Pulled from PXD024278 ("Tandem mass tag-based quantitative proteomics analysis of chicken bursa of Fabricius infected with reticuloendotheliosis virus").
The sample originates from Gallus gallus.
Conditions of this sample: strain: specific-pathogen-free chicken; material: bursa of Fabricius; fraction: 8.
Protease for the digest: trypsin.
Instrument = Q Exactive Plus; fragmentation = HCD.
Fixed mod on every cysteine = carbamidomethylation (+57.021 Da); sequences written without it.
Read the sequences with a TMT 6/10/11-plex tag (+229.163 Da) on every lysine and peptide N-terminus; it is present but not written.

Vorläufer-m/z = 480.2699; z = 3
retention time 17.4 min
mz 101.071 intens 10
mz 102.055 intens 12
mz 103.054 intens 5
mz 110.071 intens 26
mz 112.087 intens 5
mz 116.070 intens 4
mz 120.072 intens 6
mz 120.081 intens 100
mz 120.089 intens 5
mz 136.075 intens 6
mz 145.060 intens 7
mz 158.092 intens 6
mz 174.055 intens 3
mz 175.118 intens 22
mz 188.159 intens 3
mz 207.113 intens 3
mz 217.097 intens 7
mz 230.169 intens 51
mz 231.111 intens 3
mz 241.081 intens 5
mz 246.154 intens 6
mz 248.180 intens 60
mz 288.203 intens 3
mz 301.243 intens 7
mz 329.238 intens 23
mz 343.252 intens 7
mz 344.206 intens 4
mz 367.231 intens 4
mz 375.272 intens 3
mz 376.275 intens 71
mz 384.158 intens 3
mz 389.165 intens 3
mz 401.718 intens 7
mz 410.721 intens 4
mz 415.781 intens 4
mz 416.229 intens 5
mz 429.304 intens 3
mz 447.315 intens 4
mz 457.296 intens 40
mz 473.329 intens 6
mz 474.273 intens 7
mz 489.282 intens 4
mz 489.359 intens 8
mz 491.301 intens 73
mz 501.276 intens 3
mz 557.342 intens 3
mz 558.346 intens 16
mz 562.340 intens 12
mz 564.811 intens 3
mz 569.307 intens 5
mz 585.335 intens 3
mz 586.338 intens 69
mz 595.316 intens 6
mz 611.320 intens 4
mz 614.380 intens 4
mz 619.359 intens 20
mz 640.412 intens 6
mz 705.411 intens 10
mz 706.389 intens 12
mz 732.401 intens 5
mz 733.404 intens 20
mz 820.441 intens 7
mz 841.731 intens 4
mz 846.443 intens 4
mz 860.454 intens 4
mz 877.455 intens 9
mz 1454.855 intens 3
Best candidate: VQEFSGAN[Deamidated]K (confidence 99%)
Modifications: deamidation on N8
Molecular formula: C58[13C]8H105N13[15N]2O20
Calculated monoisotopic mass: 1437.7869 Da
Error: +0.6 ppm
Explained intensity: 66%
Bond coverage: 8 of 8
Precursor neutral mass: 1437.788 Da
Identified fragments: 376.275 y1 +K, 491.301 y2 +N[Deamidated], 246.154 y2++, 562.340 y3 +A, 619.359 y4 +G, 706.389 y5 +S, 329.238 b1 +V, 457.296 b2 +Q, 586.338 b3 +E, 733.404 b4 +F, 820.441 b5 +S, 877.455 b6 +G, 569.307 b3-NH3, 301.243 a1, 429.304 a2, 558.346 a3, 705.411 a4, 145.060 internal-SG, 101.071 imm. Q, 102.055 imm. E, 120.081 imm. F, 230.169 whole tag